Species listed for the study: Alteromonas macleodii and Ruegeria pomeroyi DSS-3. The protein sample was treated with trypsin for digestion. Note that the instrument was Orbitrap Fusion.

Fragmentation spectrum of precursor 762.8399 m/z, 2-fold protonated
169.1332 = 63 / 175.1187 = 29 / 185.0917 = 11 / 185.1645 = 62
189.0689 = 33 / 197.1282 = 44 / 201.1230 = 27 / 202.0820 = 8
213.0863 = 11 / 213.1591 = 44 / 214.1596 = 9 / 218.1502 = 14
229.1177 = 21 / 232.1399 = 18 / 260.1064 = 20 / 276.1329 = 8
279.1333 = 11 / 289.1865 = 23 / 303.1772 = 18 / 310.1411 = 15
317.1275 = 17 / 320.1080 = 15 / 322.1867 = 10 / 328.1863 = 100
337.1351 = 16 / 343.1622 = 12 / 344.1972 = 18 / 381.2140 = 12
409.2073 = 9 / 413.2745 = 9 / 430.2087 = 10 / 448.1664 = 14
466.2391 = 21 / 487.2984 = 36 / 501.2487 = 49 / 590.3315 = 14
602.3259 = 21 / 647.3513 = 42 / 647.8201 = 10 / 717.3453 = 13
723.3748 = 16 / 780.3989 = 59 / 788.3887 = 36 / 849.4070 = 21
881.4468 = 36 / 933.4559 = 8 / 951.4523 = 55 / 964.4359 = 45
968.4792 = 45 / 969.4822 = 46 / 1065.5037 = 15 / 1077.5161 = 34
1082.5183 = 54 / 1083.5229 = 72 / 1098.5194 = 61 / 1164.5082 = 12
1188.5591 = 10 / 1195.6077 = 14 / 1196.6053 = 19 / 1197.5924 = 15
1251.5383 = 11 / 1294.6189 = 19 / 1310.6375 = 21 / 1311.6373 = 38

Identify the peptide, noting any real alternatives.
MGMQLDSDGPGFAAK
Estimated probability: 0.90
Lower-ranked matches: none in contention

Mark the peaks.
mz,ion
189.07,b2
201.12,y2-17
218.15,y2
289.19,y3
320.11,b3
448.17,b4
590.33,y6
647.35,y7
849.41,y9
964.44,y10
1077.52,y11
1188.56,y12-17
Likely co-fragmented peptide: VLDLNSTGGSLYAGR (2+), giving y1 175.12, b2 213.16, y2 232.14, y3 303.18, b3 328.19, y4 466.24, y7 723.37, y8 780.40, y9 881.45, y10 968.48, y11 1082.52, y12 1195.61, y13 1310.64